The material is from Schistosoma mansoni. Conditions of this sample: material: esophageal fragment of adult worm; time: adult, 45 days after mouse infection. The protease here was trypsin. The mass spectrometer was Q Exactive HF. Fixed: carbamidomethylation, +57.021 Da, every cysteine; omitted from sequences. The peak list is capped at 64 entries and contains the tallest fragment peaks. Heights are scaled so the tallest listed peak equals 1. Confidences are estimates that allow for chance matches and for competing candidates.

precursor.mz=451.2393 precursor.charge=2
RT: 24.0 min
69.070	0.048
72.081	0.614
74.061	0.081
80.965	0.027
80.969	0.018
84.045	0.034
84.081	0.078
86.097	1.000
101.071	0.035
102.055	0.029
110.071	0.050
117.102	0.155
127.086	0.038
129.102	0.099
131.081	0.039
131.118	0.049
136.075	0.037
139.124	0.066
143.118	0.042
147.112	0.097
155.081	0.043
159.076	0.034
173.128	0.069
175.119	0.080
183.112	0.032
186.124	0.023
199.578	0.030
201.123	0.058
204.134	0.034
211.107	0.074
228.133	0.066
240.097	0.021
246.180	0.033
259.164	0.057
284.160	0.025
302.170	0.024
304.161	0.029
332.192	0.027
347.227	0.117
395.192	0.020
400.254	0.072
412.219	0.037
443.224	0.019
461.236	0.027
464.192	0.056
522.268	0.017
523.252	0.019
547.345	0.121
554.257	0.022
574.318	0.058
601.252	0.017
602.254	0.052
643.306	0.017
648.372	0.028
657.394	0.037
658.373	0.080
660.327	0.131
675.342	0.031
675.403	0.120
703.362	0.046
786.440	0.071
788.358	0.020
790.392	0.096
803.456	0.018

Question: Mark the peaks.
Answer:
175.119	y1 +R
304.161	y2 +E
660.327	y5 +NLE
643.306	y5-NH3
84.045	imm E-H2O
86.097	imm L/I
101.071	imm Q
102.055	imm E

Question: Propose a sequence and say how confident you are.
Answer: IQNLEER 85%
Likely also present: VQQSITVK (2+), giving y1 147.112, b2 228.133, y2 246.180, y3 347.227, b4 443.224, y5 547.345, y6 675.403, y7 803.456